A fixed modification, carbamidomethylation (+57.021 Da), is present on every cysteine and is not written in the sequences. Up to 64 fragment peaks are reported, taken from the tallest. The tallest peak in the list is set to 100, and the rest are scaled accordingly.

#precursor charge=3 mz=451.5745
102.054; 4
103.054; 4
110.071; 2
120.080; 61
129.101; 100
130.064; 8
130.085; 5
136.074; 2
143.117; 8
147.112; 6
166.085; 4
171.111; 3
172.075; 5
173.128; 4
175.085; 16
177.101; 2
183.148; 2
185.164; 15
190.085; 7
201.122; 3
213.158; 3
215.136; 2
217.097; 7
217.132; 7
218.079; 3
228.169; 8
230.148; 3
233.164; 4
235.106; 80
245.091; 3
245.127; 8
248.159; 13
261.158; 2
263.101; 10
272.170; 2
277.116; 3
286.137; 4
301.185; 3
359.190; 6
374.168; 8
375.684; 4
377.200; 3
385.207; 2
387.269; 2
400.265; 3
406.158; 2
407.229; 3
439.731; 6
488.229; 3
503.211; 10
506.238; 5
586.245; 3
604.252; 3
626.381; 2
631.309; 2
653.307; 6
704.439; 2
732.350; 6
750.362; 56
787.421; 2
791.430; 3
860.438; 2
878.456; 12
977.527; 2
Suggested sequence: DFIVKPFEETK
Confidence in the match: confident
Not ruled out: none close
Formula: C64H97N13O19; Calculated mass: 1351.7024 Da; Share of listed intensity explained: 79%; Backbone bonds with an ion: 9 of 10; Protein: Protein CcdB (ccdB, P45709); Position in protein: 99-109; Species: Bacillus subtilis; Neutral mass: 1351.702 Da
What each peak is:
102.054; 4 <E immonium>
103.054; 4 <?>
110.071; 2 <?>
120.080; 61 <F immonium>
129.101; 100 <y1-H2O>
130.064; 8 <?>
130.085; 5 <y1-NH3>
136.074; 2 <?>
143.117; 8 <?>
147.112; 6 <y1>
166.085; 4 <?>
171.111; 3 <?>
172.075; 5 <?>
173.128; 4 <?>
175.085; 16 <?>
177.101; 2 <?>
183.148; 2 <?>
185.164; 15 <internal IV-CO>
190.085; 7 <?>
201.122; 3 <?>
213.158; 3 <internal IV>
215.136; 2 <?>
217.097; 7 <?>
217.132; 7 <internal PF-CO>
218.079; 3 <?>
228.169; 8 <internal VK>
230.148; 3 <y2-H2O>
233.164; 4 <internal FI-CO>
235.106; 80 <a2>
245.091; 3 <b2-H2O>
245.127; 8 <internal PF>
248.159; 13 <y2>
261.158; 2 <internal FI>
263.101; 10 <b2>
272.170; 2 <?>
277.116; 3 <internal FE>
286.137; 4 <?>
301.185; 3 <?>
359.190; 6 <y3-H2O>
374.168; 8 <internal PFE>
375.684; 4 <y6^2+>
377.200; 3 <y3>
385.207; 2 <?>
387.269; 2 <?>
400.265; 3 <?>
406.158; 2 <internal FEE>
407.229; 3 <?>
439.731; 6 <y7^2+>
488.229; 3 <y4-H2O>
503.211; 10 <internal PFEE>
506.238; 5 <y4>
586.245; 3 <?>
604.252; 3 <?>
626.381; 2 <?>
631.309; 2 <?>
653.307; 6 <y5>
704.439; 2 <?>
732.350; 6 <y6-H2O>
750.362; 56 <y6>
787.421; 2 <?>
791.430; 3 <?>
860.438; 2 <y7-H2O>
878.456; 12 <y7>
977.527; 2 <y8>

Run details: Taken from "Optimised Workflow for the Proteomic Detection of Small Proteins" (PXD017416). The material is from Bacillus subtilis subsp. subtilis str. 168. Experimental condition: strain: 168 trp+; material: cells (intracellular proteins); extract: Lys-C digest; method: Q Exactive, HCD. Peptides were fragmented with HCD.